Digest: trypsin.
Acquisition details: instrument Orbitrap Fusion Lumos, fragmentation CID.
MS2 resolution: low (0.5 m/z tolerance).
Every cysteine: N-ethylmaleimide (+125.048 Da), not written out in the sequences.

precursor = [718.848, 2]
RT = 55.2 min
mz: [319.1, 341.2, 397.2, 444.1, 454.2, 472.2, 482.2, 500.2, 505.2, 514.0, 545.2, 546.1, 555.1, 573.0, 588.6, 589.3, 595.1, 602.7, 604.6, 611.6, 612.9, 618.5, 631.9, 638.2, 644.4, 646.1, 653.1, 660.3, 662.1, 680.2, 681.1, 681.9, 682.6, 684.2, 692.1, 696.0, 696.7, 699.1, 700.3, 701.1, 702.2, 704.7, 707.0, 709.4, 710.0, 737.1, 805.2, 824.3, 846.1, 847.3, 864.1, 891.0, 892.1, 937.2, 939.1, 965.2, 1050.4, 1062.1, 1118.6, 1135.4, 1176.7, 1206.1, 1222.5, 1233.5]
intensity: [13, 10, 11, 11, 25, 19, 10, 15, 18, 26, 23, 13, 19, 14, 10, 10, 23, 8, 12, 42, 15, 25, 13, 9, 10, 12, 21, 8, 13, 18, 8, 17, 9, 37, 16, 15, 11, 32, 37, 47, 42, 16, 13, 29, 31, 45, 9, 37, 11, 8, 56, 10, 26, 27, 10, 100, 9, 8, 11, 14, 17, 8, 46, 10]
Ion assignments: y3 +N(deam)GK 319.1 | y5 +GE 505.2 | y8 +FPD 864.1 | y9 +T 965.2 | y11 +GI 1135.4 | y12 +S 1222.5 | y12^2 611.6 | b5 472.2 | b11 1118.6 | b12 +N(deam) 1233.5 | b4-H2O 341.2 | b5-H2O 454.2 | b6-H2O 555.1 | a5 444.1 | a6 545.2 | precursor-H2O^2 710.0
Peptide: TISGITFPDGEN(deam)GK - 98%
Intensity explained: 34%
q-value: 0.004
Measured neutral mass: 1435.681 Da